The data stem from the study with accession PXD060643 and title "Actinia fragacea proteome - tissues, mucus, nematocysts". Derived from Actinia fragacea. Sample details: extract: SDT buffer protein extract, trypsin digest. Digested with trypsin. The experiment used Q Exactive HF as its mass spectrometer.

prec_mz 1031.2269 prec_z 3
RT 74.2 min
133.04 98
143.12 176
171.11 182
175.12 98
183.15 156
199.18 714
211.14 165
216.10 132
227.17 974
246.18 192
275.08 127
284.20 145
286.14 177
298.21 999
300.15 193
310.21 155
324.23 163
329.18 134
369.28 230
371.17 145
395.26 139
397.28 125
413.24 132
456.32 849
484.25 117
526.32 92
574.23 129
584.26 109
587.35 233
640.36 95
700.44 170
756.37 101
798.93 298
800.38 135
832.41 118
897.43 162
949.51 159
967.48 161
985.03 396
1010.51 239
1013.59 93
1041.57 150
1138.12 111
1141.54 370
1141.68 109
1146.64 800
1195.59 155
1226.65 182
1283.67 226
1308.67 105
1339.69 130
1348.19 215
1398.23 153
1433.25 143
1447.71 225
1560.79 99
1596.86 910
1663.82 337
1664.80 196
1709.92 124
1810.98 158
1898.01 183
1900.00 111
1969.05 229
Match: ILAVENC[Carbamidomethyl]PLIASTLPNEDKEALLMPIVK (0.99)
Elemental formula: C138H235N33O42S2; Calculated mass: 3090.6709 Da; Mass error: -3.9 ppm; Explained intensity: 82%; Cleavages seen: 19 of 27; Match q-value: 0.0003; Measured neutral mass: 3090.659 Da; Residues the ladder does not order: P15-D18, E20-L22, P25-I26, V27-K28
What each peak is:
133.04 98 immonium C(cam)
143.12 176 internal-AV-CO
171.11 182 internal-AV
175.12 98 n/a
183.15 156 internal-PL-CO
199.18 714 a(2)
211.14 165 internal-PL
216.10 132 n/a
227.17 974 b(2)
246.18 192 y(2)
275.08 127 internal-NC[Carbamidomethyl]
284.20 145 internal-LAV
286.14 177 n/a
298.21 999 b(3)
300.15 193 internal-AVE
310.21 155 internal-PIV
324.23 163 internal-PLI
329.18 134 internal-KEA
369.28 230 a(4)
371.17 145 internal-C[Carbamidomethyl]PL
395.26 139 internal-PLIA
397.28 125 b(4)
413.24 132 internal-LAVE
456.32 849 y(4)
484.25 117 internal-C[Carbamidomethyl]PLI
526.32 92 b(5)
574.23 129 n/a
584.26 109 internal-PNEDK
587.35 233 y(5)
640.36 95 b(6)
700.44 170 y(6)
756.37 101 n/a
798.93 298 y(14)++
800.38 135 b(7)
832.41 118 n/a
897.43 162 b(8)
949.51 159 y(17)++
967.48 161 n/a
985.03 396 y(18)++
1010.51 239 b(9)
1013.59 93 y(9)
1041.57 150 y(19)++
1138.12 111 y(21)-NH3++
1141.54 370 n/a
1141.68 109 y(10)
1146.64 800 y(21)++
1195.59 155 n/a
1226.65 182 y(22)++
1283.67 226 y(23)++
1308.67 105 n/a
1339.69 130 y(24)-NH3++
1348.19 215 y(24)++
1398.23 153 n/a
1433.25 143 y(26)++
1447.71 225 n/a
1560.79 99 n/a
1596.86 910 y(14)
1663.82 337 n/a
1664.80 196 n/a
1709.92 124 y(15)
1810.98 158 y(16)
1898.01 183 y(17)
1900.00 111 n/a
1969.05 229 y(18)